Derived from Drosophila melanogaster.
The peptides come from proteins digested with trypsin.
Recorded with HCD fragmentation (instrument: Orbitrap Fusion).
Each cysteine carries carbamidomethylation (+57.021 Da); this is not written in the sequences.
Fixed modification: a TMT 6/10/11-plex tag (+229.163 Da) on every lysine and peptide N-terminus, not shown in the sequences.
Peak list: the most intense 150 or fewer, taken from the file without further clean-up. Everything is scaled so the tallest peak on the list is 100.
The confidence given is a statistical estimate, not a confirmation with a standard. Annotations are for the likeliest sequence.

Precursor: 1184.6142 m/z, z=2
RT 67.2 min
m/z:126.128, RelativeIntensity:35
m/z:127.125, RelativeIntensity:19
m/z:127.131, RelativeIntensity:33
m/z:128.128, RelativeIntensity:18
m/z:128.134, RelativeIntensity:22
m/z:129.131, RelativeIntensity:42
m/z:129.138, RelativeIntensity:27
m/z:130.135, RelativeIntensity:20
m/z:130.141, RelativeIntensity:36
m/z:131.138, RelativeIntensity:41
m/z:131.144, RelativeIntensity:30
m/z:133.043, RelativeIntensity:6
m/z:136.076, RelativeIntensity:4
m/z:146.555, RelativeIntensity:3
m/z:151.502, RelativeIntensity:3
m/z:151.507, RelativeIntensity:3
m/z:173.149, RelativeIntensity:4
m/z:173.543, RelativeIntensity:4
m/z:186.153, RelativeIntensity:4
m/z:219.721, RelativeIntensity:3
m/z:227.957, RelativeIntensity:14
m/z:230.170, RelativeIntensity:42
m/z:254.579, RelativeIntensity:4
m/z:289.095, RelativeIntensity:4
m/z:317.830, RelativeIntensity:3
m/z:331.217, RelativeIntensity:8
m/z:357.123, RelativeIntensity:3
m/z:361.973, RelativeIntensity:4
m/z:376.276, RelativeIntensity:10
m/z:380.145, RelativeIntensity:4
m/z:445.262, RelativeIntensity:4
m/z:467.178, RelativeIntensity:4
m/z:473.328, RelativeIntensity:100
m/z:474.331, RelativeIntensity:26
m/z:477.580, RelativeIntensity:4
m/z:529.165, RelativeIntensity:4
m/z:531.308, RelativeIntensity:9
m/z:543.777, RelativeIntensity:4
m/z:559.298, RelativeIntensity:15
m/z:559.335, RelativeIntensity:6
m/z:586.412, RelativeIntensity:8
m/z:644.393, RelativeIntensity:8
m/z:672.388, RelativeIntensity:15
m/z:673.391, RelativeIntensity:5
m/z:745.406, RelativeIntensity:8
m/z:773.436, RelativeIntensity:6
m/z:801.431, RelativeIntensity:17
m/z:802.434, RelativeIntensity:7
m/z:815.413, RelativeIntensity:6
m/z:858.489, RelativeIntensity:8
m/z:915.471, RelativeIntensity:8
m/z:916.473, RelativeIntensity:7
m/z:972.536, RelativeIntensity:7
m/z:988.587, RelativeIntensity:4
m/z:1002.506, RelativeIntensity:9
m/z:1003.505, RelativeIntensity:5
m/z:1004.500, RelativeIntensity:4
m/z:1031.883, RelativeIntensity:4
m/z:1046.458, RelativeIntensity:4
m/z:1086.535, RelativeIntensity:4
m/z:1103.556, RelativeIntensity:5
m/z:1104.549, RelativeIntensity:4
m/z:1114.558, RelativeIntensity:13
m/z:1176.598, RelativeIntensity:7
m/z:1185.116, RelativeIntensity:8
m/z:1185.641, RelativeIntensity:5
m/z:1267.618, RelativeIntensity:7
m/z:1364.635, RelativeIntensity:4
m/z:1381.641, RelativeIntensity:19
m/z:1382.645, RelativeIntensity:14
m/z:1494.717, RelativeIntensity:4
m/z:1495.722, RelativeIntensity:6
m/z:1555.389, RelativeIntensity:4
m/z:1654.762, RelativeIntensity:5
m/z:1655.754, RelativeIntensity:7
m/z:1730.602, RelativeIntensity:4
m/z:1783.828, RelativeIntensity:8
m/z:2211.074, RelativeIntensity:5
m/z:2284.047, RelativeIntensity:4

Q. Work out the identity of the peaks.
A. y2 = 473.328 | whole tag = 230.170 | reporter ion = 129.131 | reporter ion = 131.138 | reporter ion = 130.141 | reporter ion = 126.128 | reporter ion = 127.131 | reporter ion = 131.144 | reporter ion = 129.138 | y2+i = 474.331 | reporter ion = 128.134 | reporter ion = 130.135 | reporter ion = 127.125 | b10 = 1381.641 | reporter ion = 128.128 | b5 = 801.431 | b3 = 559.298 | b4 = 672.388 | b10+i = 1382.645 | y1 = 376.276 | b7 = 1002.506 | a3 = 531.308 | b6 = 915.471 | y3 = 586.412 | a4 = 644.393 | b1 = 331.217 | b12+i = 1655.754 | b5+i = 802.434 | b6+i = 916.473 | a5 = 773.436 | imm(C(cam)) = 133.043 | b11+i = 1495.722 | b8 = 1103.556 | b7+i = 1003.505 | b12 = 1654.762 | b4+i = 673.391 | b2 = 445.262 | int(STYD) = 467.178 | b8-NH3 = 1086.535 | b11 = 1494.717 | int(CQ) = 289.095 | int(TYD) = 380.145 | imm(Y) = 136.076

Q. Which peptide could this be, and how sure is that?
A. TNNLENSTYDLCQIPK (0.99)

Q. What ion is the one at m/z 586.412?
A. You are looking at y3 at m/z 586.412, which corresponds to the last 3 residues (IPK), charge 1+.